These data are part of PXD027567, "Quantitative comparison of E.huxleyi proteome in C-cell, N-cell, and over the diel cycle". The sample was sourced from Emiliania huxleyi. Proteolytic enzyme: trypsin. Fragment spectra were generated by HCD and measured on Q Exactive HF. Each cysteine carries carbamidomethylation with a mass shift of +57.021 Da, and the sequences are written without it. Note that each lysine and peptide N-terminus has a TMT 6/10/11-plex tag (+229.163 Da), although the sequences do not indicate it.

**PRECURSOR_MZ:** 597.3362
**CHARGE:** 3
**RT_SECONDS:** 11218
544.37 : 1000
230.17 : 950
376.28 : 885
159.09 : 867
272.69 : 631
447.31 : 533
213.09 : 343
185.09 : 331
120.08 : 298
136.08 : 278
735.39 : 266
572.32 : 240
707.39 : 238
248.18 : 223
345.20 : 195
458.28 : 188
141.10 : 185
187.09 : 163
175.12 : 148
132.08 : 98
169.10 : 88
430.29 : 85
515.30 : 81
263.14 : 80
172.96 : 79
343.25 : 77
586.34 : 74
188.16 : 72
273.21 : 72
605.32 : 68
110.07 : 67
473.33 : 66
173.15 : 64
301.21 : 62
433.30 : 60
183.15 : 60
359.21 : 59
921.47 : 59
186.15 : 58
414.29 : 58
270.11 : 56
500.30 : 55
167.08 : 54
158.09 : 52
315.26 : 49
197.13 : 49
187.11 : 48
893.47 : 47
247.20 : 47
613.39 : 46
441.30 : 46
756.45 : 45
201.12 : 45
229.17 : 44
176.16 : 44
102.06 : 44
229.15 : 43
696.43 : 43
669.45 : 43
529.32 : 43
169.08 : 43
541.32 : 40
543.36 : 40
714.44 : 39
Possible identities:
* DIGGYWLPDPAK (confidence 99%)
Modified residues: only the fixed ones | Mass error: +2.9 ppm | Intensity explained: 71% | Backbone bonds with an ion: 10 of 11 | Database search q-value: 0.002 | Protein: Isocitrate dehydrogenase, NADP-dependent (IDH1, R1CPY1) | Observed mass: 1788.987 Da | Termini: one end was not made by the enzyme | Order taken from the database: P8-D9
Annotation:
y_1+	376.28
y_2+	447.31
y_3+	544.37
y_3++	272.69
y_5+	756.45
b_1+	345.20
b_2+	458.28
b_3+	515.30
b_4+	572.32
b_5+	735.39
b_6+	921.47
a_2+	430.29
a_5+	707.39
a_6+	893.47
internal PA-CO	141.10
internal PA	169.10
internal PD-CO	185.09
internal PD	213.09
imm Y	136.08
imm W	159.09
whole tag	230.17